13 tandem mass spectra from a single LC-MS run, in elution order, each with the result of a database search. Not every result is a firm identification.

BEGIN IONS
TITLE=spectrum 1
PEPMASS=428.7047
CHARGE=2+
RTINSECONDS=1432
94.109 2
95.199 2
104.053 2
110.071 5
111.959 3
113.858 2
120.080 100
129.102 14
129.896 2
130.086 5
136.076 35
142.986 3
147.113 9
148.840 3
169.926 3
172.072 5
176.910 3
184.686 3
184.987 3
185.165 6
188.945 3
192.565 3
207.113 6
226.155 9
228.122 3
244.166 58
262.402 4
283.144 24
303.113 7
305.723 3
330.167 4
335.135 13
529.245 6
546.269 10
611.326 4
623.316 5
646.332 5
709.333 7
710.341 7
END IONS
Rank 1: FYNGMPK (95%)
Elemental formula: C40H57N9O10S; Error: -0.1 ppm; Intensity explained: 78%; Cleavages seen: 4 of 6; Source protein: Uncharacterized protein (Fjoh_2059, A5FI83); Stretches of unproven order: N3-M5
Peak annotations: y1 (147.113), y2 (244.166), y5 (546.269), y6 (709.333), y1-H2O (129.102), y1-NH3 (130.086), y2-H2O (226.155), y5-NH3 (529.245), a2 (283.144), NG internal (172.072), NGM internal (303.113), YNG internal (335.135), immonium M (104.053), immonium F (120.080), immonium Y (136.076)

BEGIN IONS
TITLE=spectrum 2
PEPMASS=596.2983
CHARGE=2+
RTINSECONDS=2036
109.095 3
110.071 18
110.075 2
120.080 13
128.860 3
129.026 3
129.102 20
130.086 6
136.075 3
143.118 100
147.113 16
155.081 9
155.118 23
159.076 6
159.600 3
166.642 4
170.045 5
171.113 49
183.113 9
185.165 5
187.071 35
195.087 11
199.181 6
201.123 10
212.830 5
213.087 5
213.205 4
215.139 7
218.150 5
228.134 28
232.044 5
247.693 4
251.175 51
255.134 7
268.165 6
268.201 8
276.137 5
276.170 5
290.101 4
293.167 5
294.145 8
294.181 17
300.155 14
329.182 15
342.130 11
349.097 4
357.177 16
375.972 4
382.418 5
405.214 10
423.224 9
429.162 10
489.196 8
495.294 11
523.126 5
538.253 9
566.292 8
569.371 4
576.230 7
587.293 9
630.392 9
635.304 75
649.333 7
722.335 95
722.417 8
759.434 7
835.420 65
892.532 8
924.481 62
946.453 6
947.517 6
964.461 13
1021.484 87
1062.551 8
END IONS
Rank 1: GLGEISPDEFK (99%)
Elemental formula: C53H82N12O19; Error: +0.1 ppm; Intensity explained: 67%; Cleavages seen: 9 of 10; Source protein: DNA topoisomerase (ATP-hydrolyzing) (Fjoh_2473, A5FH12); Stretches of unproven order: G1-L2
Peak annotations: y1 (147.113), y2 (294.181), y3 (423.224), y4 (538.253), y5 (635.304), y6 (722.335), y7 (835.420), y8 (964.461), y9 (1021.484), b2 (171.113), b3 (228.134), b4 (357.177), y1-H2O (129.102), y1-NH3 (130.086), y2-H2O (276.170), y3-H2O (405.214), y8-H2O (946.453), a2 (143.118), a4 (329.182), parent-H2O 2+ (587.293), GE-CO internal (159.076), IS-H2O internal (183.113), GE internal (187.071), IS internal (201.123), PD internal (213.087), LGE internal (300.155), PDE internal (342.130), SPDE internal (429.162), PDEF internal (489.196), immonium F (120.080)

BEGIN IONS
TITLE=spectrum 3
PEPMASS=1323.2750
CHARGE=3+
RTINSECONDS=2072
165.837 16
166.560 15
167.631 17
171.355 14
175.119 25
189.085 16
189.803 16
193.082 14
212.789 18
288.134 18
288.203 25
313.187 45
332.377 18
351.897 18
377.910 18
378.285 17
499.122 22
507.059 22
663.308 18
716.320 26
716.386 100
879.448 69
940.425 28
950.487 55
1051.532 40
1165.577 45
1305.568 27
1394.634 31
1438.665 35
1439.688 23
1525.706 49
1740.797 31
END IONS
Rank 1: QALQNSTTGSHNTAVGEEALAM[Oxidation]NTSGSENTAYGNWALR (90%)
Elemental formula: C163H255N51O63S; Error: -0.2 ppm; Intensity explained: 64%; Cleavages seen: 11 of 37; Source protein: Trimeric autotransporter adhesin (Fjoh_2050, A5FI90); Stretches of unproven order: Q1-L3, Q4-M22, N23-T24, G26-E28, G33-A36
Peak annotations: y1 (175.119), y2 (288.203), y6 (716.386), y7 (879.448), y8 (950.487), y9 (1051.532), y10 (1165.577), y13 (1438.665), y14 (1525.706), y16 (1740.797), b3 (313.187), b14-NH3 (1394.634), b19-NH3 2+ (940.425), ST internal (189.085)

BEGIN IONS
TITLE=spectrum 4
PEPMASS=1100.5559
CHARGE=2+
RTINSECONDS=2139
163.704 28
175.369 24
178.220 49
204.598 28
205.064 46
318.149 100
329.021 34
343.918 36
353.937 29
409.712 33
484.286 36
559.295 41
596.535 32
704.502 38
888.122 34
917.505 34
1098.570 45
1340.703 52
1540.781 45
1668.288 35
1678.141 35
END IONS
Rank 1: M[Oxidation]GLQLTAEEIYSINHHSLK (90%)
Elemental formula: C96H154N26O31S; Error: -1.0 ppm; Intensity explained: 48%; Cleavages seen: 7 of 18; Source protein: Dipeptidyl-peptidase (Fjoh_0416, A5FMW8); Stretches of unproven order: M1-G2, Q4-L5, A7-E8, E9-I10, Y11-H15, H16-K19
Peak annotations: y4 (484.286), y9 (1098.570), y11 (1340.703), y13 (1540.781), b2 (205.064), b3 (318.149), b5 (559.295), y8-H2O (917.505)

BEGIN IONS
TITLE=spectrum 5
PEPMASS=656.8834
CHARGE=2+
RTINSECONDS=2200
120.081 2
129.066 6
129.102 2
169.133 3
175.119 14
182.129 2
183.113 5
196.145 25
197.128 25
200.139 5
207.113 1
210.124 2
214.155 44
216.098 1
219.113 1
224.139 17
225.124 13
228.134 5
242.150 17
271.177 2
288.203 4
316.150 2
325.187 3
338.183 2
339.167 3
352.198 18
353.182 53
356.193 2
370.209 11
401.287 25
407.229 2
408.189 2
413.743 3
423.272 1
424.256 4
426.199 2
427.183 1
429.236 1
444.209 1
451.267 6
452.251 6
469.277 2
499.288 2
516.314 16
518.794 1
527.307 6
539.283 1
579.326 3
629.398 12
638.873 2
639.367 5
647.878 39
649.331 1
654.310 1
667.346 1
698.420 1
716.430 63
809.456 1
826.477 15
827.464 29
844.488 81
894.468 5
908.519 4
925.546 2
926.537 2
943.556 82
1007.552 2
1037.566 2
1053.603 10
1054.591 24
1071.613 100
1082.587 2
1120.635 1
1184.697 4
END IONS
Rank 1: QIQVQSIDLIR (99%)
Elemental formula: C57H101N17O18; Error: +0.9 ppm; Intensity explained: 87%; Cleavages seen: 10 of 10; Source protein: TPM domain-containing protein (Fjoh_4683, A5FAT1); Stretches of unproven order: none
Peak annotations: y1 (175.119), y2 (288.203), y3 (401.287), y4 (516.314), y5 (629.398), y6 (716.430), y7 (844.488), y8 (943.556), y9 (1071.613), y10 (1184.697), b2 (242.150), b3 (370.209), b4 (469.277), y2-NH3 (271.177), y4-NH3 (499.288), y6-H2O (698.420), y7-H2O (826.477), y7-NH3 (827.464), y7-H2O 2+ (413.743), y8-H2O (925.546), y8-NH3 (926.537), y9-H2O (1053.603), y9-NH3 (1054.591), y9-H2O 2+ (527.307), b2-H2O (224.139), b2-NH3 (225.124), b3-H2O (352.198), b3-NH3 (353.182), b4-H2O (451.267), b4-NH3 (452.251), b5-H2O (579.326), b6-NH3 (667.346), b8-H2O (894.468), b9-H2O (1007.552), b10-H2O (1120.635), a2 (214.155), parent-H2O 2+ (647.878), QV-CO internal (200.139), QS internal (216.098), QV internal (228.134), SID internal (316.150), QVQ internal (356.193), SIDL internal (429.236), QSID internal (444.209)

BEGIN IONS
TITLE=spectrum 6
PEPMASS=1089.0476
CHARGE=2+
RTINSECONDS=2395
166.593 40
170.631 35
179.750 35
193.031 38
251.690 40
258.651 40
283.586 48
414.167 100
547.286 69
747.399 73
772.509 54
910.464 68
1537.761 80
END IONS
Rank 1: SYYILATNNNLYSLGANASK (90%)
Elemental formula: C97H149N25O32; Error: +0.3 ppm; Intensity explained: 54%; Cleavages seen: 5 of 19; Source protein: Conserved repeat domain protein (Fjoh_3952, A5FCV7); Stretches of unproven order: S1-Y3, A6-L11, S13-L14, G15-K20
Peak annotations: y6 (547.286), y8 (747.399), y9 (910.464), y15 (1537.761), b3 (414.167)

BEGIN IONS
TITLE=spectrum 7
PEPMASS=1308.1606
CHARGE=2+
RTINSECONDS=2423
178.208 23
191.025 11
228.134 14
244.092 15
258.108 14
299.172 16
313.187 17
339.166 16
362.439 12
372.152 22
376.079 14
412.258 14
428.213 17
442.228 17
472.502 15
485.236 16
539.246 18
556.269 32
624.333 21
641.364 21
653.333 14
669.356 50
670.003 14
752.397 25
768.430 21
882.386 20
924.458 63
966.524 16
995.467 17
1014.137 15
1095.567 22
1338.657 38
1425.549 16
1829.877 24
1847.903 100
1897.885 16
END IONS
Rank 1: ALQENIVPPTINTQTIEQDYAEK (90%)
Elemental formula: C114H183N29O41; Error: -2.3 ppm; Intensity explained: 61%; Cleavages seen: 7 of 22; Source protein: Beta-ketoacyl-ACP synthase II (Fjoh_4313, A5FBV0); Stretches of unproven order: A1-Q3, P8-T15, E17-K23
Peak annotations: y7 (882.386), y8 (995.467), y16 (1847.903), y16 2+ (924.458), b3 (313.187), b4 (442.228), b5 (556.269), b6 (669.356), b7 (768.430), y16-H2O (1829.877), b5-NH3 (539.246), a6 (641.364), NI internal (228.134), EN internal (244.092), QE internal (258.108), QEN internal (372.152), LQEN internal (485.236), PPTINT internal (624.333)

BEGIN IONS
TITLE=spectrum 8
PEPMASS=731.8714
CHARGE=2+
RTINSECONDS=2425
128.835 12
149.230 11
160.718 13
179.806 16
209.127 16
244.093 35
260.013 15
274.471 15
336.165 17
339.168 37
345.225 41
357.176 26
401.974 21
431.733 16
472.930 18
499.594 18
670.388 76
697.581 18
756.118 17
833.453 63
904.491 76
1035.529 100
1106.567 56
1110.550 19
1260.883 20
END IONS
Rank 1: ENLAMAYPLDLGR (99%)
Elemental formula: C64H103N17O20S; Error: -0.2 ppm; Intensity explained: 66%; Cleavages seen: 7 of 12; Source protein: Uncharacterized protein (Fjoh_0609, A5FMC3); Stretches of unproven order: E1-N2, P8-D10, L11-R13
Peak annotations: y3 (345.225), y6 (670.388), y7 (833.453), y8 (904.491), y9 (1035.529), y10 (1106.567), b2 (244.093), b3 (357.176), b3-H2O (339.168)

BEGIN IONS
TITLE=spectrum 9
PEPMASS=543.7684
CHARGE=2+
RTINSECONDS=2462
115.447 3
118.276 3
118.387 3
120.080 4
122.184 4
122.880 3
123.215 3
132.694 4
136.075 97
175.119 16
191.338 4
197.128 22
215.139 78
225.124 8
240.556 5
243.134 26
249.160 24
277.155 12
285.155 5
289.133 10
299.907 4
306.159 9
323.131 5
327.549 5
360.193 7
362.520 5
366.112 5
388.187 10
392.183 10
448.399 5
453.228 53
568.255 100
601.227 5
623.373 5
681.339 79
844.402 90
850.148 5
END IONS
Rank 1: ELYLDFMR (99%)
Elemental formula: C50H75N11O14S; Error: +0.6 ppm; Intensity explained: 85%; Cleavages seen: 6 of 7; Source protein: Two component regulator three Y domain protein (Fjoh_0602, A5FMD2); Stretches of unproven order: E1-L2
Peak annotations: y1 (175.119), y2 (306.159), y3 (453.228), y4 (568.255), y5 (681.339), y6 (844.402), b2 (243.134), y2-NH3 (289.133), b2-H2O (225.124), b3-H2O (388.187), a2 (215.139), LY-CO internal (249.160), LY internal (277.155), YLD internal (392.183), immonium F (120.080), immonium Y (136.075)

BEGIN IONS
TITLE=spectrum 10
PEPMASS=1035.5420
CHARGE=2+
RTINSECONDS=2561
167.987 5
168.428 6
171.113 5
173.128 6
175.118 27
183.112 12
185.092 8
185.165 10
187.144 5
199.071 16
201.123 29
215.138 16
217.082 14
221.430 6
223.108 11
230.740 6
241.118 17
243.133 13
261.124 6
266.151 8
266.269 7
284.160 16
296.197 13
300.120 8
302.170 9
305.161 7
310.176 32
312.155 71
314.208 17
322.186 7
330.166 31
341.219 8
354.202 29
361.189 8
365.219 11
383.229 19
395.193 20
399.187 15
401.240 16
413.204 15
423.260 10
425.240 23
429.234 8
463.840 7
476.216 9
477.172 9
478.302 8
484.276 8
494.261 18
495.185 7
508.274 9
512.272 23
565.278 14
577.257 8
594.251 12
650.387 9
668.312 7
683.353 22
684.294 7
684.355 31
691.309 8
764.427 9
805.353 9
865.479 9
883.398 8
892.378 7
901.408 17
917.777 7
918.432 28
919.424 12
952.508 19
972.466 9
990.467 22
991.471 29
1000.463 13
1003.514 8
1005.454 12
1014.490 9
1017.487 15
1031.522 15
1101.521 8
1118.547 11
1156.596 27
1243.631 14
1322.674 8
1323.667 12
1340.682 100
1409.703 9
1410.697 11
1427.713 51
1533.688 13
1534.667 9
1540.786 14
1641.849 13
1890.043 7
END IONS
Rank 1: ESIVTLSPSGFSTNNLIYK (99%)
Elemental formula: C93H148N22O31; Error: +0.7 ppm; Intensity explained: 42%; Cleavages seen: 14 of 18; Source protein: PKD domain containing protein (Fjoh_0603, A5FMD3); Stretches of unproven order: E1-S2, G10-F11, N15-L16, Y18-K19
Peak annotations: y2 (310.176), y3 (423.260), y5 (650.387), y6 (764.427), y7 (865.479), y8 (952.508), y10 (1156.596), y11 (1243.631), y12 (1340.682), y13 (1427.713), y14 (1540.786), y15 (1641.849), b2 (217.082), b3 (330.166), b4 (429.234), y12-H2O (1322.674), y12-NH3 (1323.667), y13-H2O (1409.703), y13-NH3 (1410.697), b2-H2O (199.071), b3-H2O (312.155), b5-H2O (512.272), a3 (302.170), a4 (401.240), IVT-H2O internal (296.197), IVT internal (314.208), NLI internal (341.219), PSGFS internal (476.216), PSGFST internal (577.257)

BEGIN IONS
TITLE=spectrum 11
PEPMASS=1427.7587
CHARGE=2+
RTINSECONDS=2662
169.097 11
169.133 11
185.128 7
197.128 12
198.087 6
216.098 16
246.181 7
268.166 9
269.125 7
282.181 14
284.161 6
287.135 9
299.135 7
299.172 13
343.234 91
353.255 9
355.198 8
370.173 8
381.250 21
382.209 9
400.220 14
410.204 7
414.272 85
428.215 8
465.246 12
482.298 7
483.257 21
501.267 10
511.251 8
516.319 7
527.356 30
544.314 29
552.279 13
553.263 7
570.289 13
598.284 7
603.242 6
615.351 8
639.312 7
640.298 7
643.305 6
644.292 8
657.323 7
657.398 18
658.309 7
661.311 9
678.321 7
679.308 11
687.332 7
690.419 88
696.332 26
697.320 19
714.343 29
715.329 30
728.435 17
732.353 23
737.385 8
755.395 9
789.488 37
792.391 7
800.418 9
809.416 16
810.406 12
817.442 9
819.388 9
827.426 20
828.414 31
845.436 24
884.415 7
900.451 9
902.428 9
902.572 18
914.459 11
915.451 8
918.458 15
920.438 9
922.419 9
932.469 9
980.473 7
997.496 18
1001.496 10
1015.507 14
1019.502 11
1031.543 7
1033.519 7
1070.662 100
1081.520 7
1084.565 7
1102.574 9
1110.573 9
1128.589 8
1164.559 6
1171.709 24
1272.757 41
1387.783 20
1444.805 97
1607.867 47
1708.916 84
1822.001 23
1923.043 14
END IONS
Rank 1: LANTTSSGISTITYGDTTPALVYIAPVK (99%)
Elemental formula: C128H208N30O43; Error: +0.6 ppm; Intensity explained: 73%; Cleavages seen: 22 of 27; Source protein: Hypothetical lipoprotein (Fjoh_0405, A5FMX3); Stretches of unproven order: L1-A2, S6-G8, P19-A20, V27-K28
Peak annotations: y2 (246.181), y3 (343.234), y4 (414.272), y5 (527.356), y6 (690.419), y7 (789.488), y8 (902.572), y10 (1070.662), y11 (1171.709), y12 (1272.757), y13 (1387.783), y14 (1444.805), y15 (1607.867), y16 (1708.916), y17 (1822.001), y18 (1923.043), b2 (185.128), b3 (299.172), b4 (400.220), b5 (501.267), b8 (732.353), b9 (845.436), b10 (932.469), b11 (1033.519), b4-H2O (382.209), b5-H2O (483.257), b6-H2O (570.289), b7-H2O (657.323), b7-NH3 (658.309), b8-H2O (714.343), b8-NH3 (715.329), b9-H2O (827.426), b9-NH3 (828.414), b10-H2O (914.459), b11-H2O (1015.507), b12-H2O (1128.589), a9 (817.442), PA internal (169.097), PV-CO internal (169.133), PV internal (197.128), NT-H2O internal (198.087), NT internal (216.098), APV internal (268.166), ANT-H2O internal (269.125), PAL internal (282.181), ANT internal (287.135), PALV internal (381.250), PALVY internal (544.314), PALVYI internal (657.398)

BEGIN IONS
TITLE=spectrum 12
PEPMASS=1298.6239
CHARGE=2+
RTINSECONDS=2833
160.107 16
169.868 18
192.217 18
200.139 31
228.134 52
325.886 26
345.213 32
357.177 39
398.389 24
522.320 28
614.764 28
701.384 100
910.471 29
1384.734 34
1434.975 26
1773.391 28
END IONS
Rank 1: NIEVDYWYEGPISLTDPELNTK (60%)
Peak annotations: y6 (701.384), y13 (1384.734), b2 (228.134), b3 (357.177), a2 (200.139)

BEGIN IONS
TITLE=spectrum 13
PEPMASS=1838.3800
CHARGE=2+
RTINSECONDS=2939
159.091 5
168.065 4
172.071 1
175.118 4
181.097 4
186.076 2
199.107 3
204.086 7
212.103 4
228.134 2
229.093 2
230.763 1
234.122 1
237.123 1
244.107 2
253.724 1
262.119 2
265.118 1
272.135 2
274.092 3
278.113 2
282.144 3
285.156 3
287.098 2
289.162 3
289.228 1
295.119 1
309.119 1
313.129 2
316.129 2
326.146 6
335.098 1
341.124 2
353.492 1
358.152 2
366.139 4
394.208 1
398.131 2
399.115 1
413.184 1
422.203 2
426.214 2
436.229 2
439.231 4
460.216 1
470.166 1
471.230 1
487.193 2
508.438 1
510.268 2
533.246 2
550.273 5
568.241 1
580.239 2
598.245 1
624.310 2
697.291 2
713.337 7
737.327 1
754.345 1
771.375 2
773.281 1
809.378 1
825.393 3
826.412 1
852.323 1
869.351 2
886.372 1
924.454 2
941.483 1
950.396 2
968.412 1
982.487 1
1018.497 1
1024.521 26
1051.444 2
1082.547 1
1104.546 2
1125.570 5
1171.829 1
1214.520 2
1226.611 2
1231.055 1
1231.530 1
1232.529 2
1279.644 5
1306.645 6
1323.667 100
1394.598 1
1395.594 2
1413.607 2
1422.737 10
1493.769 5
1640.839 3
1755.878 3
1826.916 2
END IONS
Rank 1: LNGWENGDVTYYPNNLANFAVPTTPTIYNFNR (99%)
Elemental formula: C168H239N43O51; Error: +0.7 ppm; Intensity explained: 73%; Cleavages seen: 17 of 31; Source protein: Chitinase ChiA (chiA, A5FB63); Stretches of unproven order: L1-N2, E5-D8, V9-N18, P25-T26
Peak annotations: y1 (175.118), y2 (289.162), y3 (436.229), y4 (550.273), y5 (713.337), y6 (826.412), y8 (1024.521), y9 (1125.570), y10 (1226.611), y11 (1323.667), y12 (1422.737), y13 (1493.769), y14 (1640.839), b2 (228.134), b3 (285.156), b4 (471.230), b8 (886.372), y2-NH3 (272.135), y4-NH3 (533.246), y11-NH3 (1306.645), b6-NH3 (697.291), b8-NH3 (869.351), b9-NH3 (968.412), b11-H2O (1231.530), b11-NH3 (1232.529), b12-H2O (1394.598), b12-NH3 (1395.594), NG internal (172.071), PT-H2O internal (181.097), PT internal (199.107), PN internal (212.103), NN internal (229.093), NF-CO internal (234.122), TY-CO internal (237.123), GW internal (244.107), NF internal (262.119), TY internal (265.118), YN internal (278.113), NGD internal (287.098), WE internal (316.129), PNN internal (326.146), NGW internal (358.152), PNNL internal (439.231), NGWE internal (487.193), PNNLA internal (510.268), PNNLAN internal (624.310), immonium W (159.091)

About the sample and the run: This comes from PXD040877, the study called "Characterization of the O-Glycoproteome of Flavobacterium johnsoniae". Taxonomy: Flavobacterium johnsoniae UW101. Sample details: strain: UW101; extract: SDS-PAGE gel bands, trypsin digest. Digestion protease: trypsin. The experiment used Orbitrap Fusion Lumos as its mass spectrometer.